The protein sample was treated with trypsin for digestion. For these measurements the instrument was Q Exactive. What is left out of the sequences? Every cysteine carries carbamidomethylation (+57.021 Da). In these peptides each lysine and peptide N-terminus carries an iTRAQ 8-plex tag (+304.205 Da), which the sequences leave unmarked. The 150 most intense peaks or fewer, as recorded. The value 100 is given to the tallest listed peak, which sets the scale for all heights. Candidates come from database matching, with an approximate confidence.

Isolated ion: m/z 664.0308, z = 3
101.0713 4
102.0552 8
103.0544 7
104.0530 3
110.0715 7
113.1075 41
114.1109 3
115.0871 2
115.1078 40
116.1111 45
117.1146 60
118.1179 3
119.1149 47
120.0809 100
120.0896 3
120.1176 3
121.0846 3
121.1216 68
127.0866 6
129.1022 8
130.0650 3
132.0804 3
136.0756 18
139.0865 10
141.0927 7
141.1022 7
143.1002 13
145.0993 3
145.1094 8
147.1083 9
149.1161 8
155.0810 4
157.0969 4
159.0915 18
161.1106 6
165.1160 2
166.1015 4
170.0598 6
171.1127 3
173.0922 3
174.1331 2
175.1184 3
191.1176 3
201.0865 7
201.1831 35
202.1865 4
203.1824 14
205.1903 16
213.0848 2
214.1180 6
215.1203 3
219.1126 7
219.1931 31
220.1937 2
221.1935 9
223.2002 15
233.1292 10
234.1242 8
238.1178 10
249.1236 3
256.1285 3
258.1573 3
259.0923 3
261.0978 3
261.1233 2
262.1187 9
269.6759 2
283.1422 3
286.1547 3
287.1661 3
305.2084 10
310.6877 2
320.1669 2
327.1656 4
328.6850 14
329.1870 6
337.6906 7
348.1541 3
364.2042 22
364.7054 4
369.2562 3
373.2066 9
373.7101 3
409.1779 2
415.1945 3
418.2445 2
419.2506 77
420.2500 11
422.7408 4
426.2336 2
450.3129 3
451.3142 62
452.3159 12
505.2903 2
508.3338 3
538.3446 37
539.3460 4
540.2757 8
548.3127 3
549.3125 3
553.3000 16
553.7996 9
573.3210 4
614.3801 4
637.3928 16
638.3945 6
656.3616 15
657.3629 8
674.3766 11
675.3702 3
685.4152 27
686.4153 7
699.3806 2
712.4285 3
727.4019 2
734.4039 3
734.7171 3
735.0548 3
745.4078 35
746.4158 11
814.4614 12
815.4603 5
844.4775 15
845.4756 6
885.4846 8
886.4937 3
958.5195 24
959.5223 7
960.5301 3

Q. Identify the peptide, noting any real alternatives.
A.
* NPGTAVNFAEFSK [high, 99%]

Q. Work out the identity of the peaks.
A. 419.25 [b(1)]; 121.12 [reporter]; 451.31 [y(1)]; 117.11 [reporter]; 119.11 [reporter]; 116.11 [reporter]; 113.11 [reporter]; 115.11 [reporter]; 538.34 [y(2)]; 745.41 [b(5)]; 685.42 [y(3)]; 958.52 [b(7)]; 656.36 [b(4)-H2O]; 844.48 [b(6)]; 814.46 [y(4)]; 452.32 [y(1) isotope]; 746.42 [b(5) isotope]; 674.38 [b(4)]; 420.25 [b(1) isotope]; 238.12 [int(PGT-H2O)]; 305.21 [cleaved tag]; 657.36 [b(4)-H2O isotope]; 885.48 [y(5)]; 540.28 [int(PGTAVN)]; 102.06 [imm. E]; 959.52 [b(7) isotope]; 686.42 [y(3) isotope]; 845.48 [b(6) isotope]; 815.46 [y(4) isotope]; 539.35 [y(2) isotope]; 573.32 [b(3)]; 327.17 [int(PGTA)]; 118.12 [reporter]; 886.49 [y(5) isotope]; 348.15 [int(FAE)]; 256.13 [int(PGT)]; 114.11 [reporter]; 960.53 [b(7) 2nd isotope]; 120.12 [reporter]; 727.40 [b(5)-H2O]; 269.68 [y(2)(2+)]; 426.23 [int(PGTAV)]